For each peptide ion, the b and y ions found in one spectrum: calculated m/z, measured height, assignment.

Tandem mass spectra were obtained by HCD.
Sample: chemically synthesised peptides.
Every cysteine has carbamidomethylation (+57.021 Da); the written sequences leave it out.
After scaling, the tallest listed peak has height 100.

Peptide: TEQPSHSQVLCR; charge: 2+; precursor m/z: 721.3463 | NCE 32
1083.54 -> 100.00 y9 | 542.27 -> 74.02 y9(2+) | 762.39 -> 37.01 y6 | 231.10 -> 27.00 b2 | 450.23 -> 20.00 y7(2+)
359.16 -> 17.00 b3 | 899.45 -> 16.00 y7 | 986.48 -> 16.00 y8 | 448.23 -> 12.00 y3 | 675.36 -> 11.00 y5
335.15 -> 9.00 y2 | 175.12 -> 8.00 y1 | 493.75 -> 8.00 y8(2+) | 547.30 -> 7.00 y4 | 606.30 -> 7.00 y10(2+)
1211.59 -> 6.00 y10 | 670.82 -> 4.00 y11(2+) | 680.30 -> 4.00 b6 | 994.46 -> 4.00 b9 | 1107.54 -> 3.00 b10
767.33 -> 2.00 b7 | 895.39 -> 2.00 b8 | 456.21 -> 1.00 b4 | 543.24 -> 1.00 b5

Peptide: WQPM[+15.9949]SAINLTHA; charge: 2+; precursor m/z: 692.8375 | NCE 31
1070.53 -> 100.00 y10 | 535.77 -> 93.02 y10(2+) | 315.15 -> 37.99 b2 | 826.44 -> 35.01 y8 | 227.11 -> 30.00 y2
555.29 -> 20.00 y5 | 328.16 -> 13.00 y3 | 668.37 -> 12.00 y6 | 973.48 -> 9.00 y9 | 739.41 -> 6.00 y7
441.25 -> 3.00 y4

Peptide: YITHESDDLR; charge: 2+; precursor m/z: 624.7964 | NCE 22
288.20 -> 100.00 y2 | 486.72 -> 87.99 y8(2+) | 961.39 -> 52.98 b8 | 972.44 -> 22.00 y8 | 436.20 -> 21.00 y7(2+)
734.33 -> 15.00 y6 | 605.29 -> 13.00 y5 | 277.15 -> 12.00 b2 | 871.39 -> 12.00 y7 | 644.30 -> 10.00 b5
543.26 -> 9.00 y9(2+) | 403.23 -> 7.00 y3 | 515.26 -> 7.00 b4 | 378.20 -> 6.00 b3 | 175.12 -> 4.00 y1
846.36 -> 4.00 b7 | 518.26 -> 2.00 y4 | 1074.47 -> 2.00 b9 | 731.34 -> 1.00 b6

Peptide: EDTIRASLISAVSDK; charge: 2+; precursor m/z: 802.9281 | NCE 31
349.17 -> 100.00 y3 | 680.89 -> 100.00 y13(2+) | 147.11 -> 70.02 y1 | 262.14 -> 50.00 y2 | 1157.62 -> 50.00 b11
1256.68 -> 50.00 b12 | 999.55 -> 39.99 b9 | 606.31 -> 30.00 y6 | 738.41 -> 30.00 y14(2+) | 1458.74 -> 30.00 b14
448.24 -> 20.00 y4 | 519.28 -> 20.00 y5 | 579.31 -> 20.00 b11(2+) | 773.38 -> 20.00 b7 | 886.46 -> 20.00 b8
1086.58 -> 20.00 b10

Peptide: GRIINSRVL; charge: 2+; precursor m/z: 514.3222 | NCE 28
399.24 -> 100.00 b7(2+) | 814.51 -> 65.62 y7 | 701.43 -> 56.25 y6 | 588.35 -> 43.75 y5 | 448.77 -> 34.38 b8(2+)
214.13 -> 31.25 b2 | 231.17 -> 18.75 y2 | 132.10 -> 15.62 y1 | 554.34 -> 12.50 b5 | 474.30 -> 9.38 y4
327.21 -> 6.25 b3 | 641.37 -> 6.25 b6

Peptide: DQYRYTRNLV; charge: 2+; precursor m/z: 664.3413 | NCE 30
606.83 -> 100.00 y9(2+) | 244.09 -> 7.14 b2 | 492.24 -> 7.14 b7(2+) | 549.26 -> 7.14 b8(2+) | 765.43 -> 7.14 y6

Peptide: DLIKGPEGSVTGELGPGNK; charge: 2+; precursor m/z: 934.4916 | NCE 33
1398.69 -> 100.00 y15 | 229.12 -> 98.00 b2 | 472.25 -> 72.02 y5 | 763.89 -> 66.99 y16(2+) | 415.23 -> 60.99 y4
1341.66 -> 48.00 y14 | 585.34 -> 40.99 y6 | 872.45 -> 35.01 y9 | 1115.57 -> 30.00 y12 | 527.32 -> 28.00 b5
771.40 -> 27.00 y8 | 342.20 -> 24.00 b3 | 1526.78 -> 20.00 y16 | 820.44 -> 14.00 y17(2+) | 261.16 -> 13.00 y2
971.52 -> 12.00 y10 | 1058.55 -> 10.00 y11 | 147.11 -> 7.00 y1 | 714.38 -> 7.00 y7 | 1244.61 -> 7.00 y13
1283.65 -> 7.00 b13 | 318.18 -> 6.00 y3 | 470.30 -> 4.00 b4 | 671.34 -> 4.00 y14(2+) | 699.85 -> 4.00 y15(2+)
753.41 -> 4.00 b7 | 1453.75 -> 4.00 b15 | 624.37 -> 3.00 b6 | 876.98 -> 3.00 y18(2+) | 996.54 -> 3.00 b10
1396.73 -> 3.00 b14 | 1097.58 -> 2.00 b11 | 1154.61 -> 2.00 b12

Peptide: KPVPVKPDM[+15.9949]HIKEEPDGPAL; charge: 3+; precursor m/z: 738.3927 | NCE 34
325.22 -> 100.00 b3 | 300.19 -> 37.99 y3 | 226.15 -> 24.00 b2 | 569.29 -> 23.00 y6 | 357.21 -> 18.99 y4
957.49 -> 18.01 b17(2+) | 822.94 -> 15.00 b14(2+) | 132.10 -> 12.00 y1 | 861.52 -> 10.00 b8 | 521.34 -> 9.00 b5
649.44 -> 9.00 b6 | 203.14 -> 8.00 y2 | 573.31 -> 8.00 b10(2+) | 944.98 -> 8.00 y17(2+) | 955.47 -> 7.00 y9
758.42 -> 6.00 b13(2+) | 928.98 -> 6.00 b16(2+) | 629.85 -> 5.00 b11(2+) | 871.47 -> 5.00 b15(2+) | 422.28 -> 3.00 b4
693.90 -> 3.00 b12(2+) | 698.34 -> 3.00 y7

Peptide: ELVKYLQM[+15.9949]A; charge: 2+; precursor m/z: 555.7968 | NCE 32
237.09 -> 100.00 y2 | 243.13 -> 58.98 b2 | 868.46 -> 28.00 y7 | 769.39 -> 25.00 y6 | 365.15 -> 21.00 y3
633.36 -> 14.00 b5 | 874.50 -> 12.00 b7 | 746.44 -> 11.00 b6 | 478.23 -> 8.00 y4 | 317.18 -> 7.00 b5(2+)
342.20 -> 7.00 b3 | 641.30 -> 7.00 y5 | 437.76 -> 4.00 b7(2+) | 511.27 -> 4.00 b8(2+)

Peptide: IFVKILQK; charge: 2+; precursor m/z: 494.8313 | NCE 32
728.50 -> 100.00 y6 | 261.16 -> 58.98 b2 | 438.29 -> 56.98 y7(2+) | 629.43 -> 56.98 y5 | 875.57 -> 46.00 y7
501.34 -> 31.01 y4 | 388.26 -> 25.00 y3 | 147.11 -> 18.99 y1 | 601.41 -> 18.01 b5 | 364.76 -> 15.00 y6(2+)
488.32 -> 14.00 b4 | 275.17 -> 12.00 y2 | 714.49 -> 8.00 b6 | 360.23 -> 7.00 b3 | 315.22 -> 4.00 y5(2+)
842.55 -> 4.00 b7

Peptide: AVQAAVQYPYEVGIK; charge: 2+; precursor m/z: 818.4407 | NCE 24
1096.57 -> 100.00 y9 | 968.51 -> 97.02 y8 | 1195.64 -> 93.99 y10 | 441.25 -> 83.98 b5 | 805.45 -> 79.00 y7
1266.67 -> 54.98 y11 | 299.17 -> 52.98 b3 | 540.31 -> 52.98 b6 | 370.21 -> 52.00 b4 | 1337.71 -> 39.99 y12
831.44 -> 25.00 b8 | 733.39 -> 24.00 y13(2+) | 317.22 -> 20.00 y3 | 668.37 -> 20.00 b7 | 171.11 -> 15.00 b2
416.29 -> 12.00 y4 | 545.33 -> 5.00 y5 | 147.11 -> 4.00 y1 | 1319.66 -> 4.00 b12 | 1465.77 -> 3.00 y13
260.20 -> 2.00 y2 | 708.39 -> 2.00 y6 | 1220.59 -> 2.00 b11 | 1489.77 -> 2.00 b14 | 1376.68 -> 1.00 b13

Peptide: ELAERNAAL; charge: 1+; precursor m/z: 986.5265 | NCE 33
857.48 -> 100.00 y8 | 544.32 -> 87.99 y5 | 599.31 -> 77.00 b5 | 855.43 -> 60.01 b8 | 713.36 -> 33.01 b6
784.39 -> 22.00 b7 | 314.17 -> 18.01 b3 | 744.40 -> 14.00 y7 | 673.36 -> 12.00 y6 | 243.13 -> 11.00 b2
443.21 -> 11.00 b4

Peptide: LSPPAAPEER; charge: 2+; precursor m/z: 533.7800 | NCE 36
769.38 -> 100.00 y7 | 433.72 -> 81.01 y8(2+) | 385.20 -> 68.02 y7(2+) | 672.33 -> 36.01 y6 | 530.26 -> 28.00 y4
601.29 -> 23.00 y5 | 304.16 -> 17.00 y2 | 866.44 -> 17.00 y8 | 175.12 -> 12.00 y1 | 201.12 -> 5.00 b2
301.15 -> 2.00 y5(2+) | 953.47 -> 1.00 y9